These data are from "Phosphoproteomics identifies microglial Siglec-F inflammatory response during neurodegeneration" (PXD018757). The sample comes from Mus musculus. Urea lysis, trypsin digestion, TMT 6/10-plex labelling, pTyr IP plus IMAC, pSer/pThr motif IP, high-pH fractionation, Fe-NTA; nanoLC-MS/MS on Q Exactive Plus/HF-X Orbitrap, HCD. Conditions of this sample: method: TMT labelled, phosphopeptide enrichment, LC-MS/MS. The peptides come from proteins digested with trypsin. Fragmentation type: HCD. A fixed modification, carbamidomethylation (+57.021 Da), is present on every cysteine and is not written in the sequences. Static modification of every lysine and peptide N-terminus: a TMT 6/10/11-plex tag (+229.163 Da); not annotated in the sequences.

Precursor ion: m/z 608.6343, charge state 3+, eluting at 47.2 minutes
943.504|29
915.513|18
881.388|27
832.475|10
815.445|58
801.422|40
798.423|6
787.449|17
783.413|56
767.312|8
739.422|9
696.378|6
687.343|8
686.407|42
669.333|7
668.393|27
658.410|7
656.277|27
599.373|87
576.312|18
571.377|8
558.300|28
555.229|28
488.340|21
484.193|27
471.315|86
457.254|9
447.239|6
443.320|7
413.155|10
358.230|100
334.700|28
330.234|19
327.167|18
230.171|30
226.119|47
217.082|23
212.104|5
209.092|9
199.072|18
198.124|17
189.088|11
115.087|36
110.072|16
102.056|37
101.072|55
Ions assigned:
413.155,y3
484.193,y4
555.229,y5
656.277,y6
881.388,y8
358.230,b1
471.315,b2
599.373,b3
686.407,b4
815.445,b5
943.504,b6
457.254,y5-98
558.300,y6-98
767.312,y7-17
783.413,y8-98
668.393,b4-18
798.423,b5-17
330.234,a1
443.320,a2
571.377,a3
658.410,a4
787.449,a5
915.513,a6
189.088,internal SE-28
198.124,internal QP-28
199.072,internal SE-18
217.082,internal SE
226.119,internal QP
327.167,internal PQT
101.072,imm Q
102.056,imm E
230.171,tag ion
Candidate sequences:
1. QLQSEQPQTAAARS(ph)	99%
Calculated mass: 1822.8777 Da
Precursor error: +1.8 ppm
Share of listed intensity explained: 82%
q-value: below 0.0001
Species: Mus musculus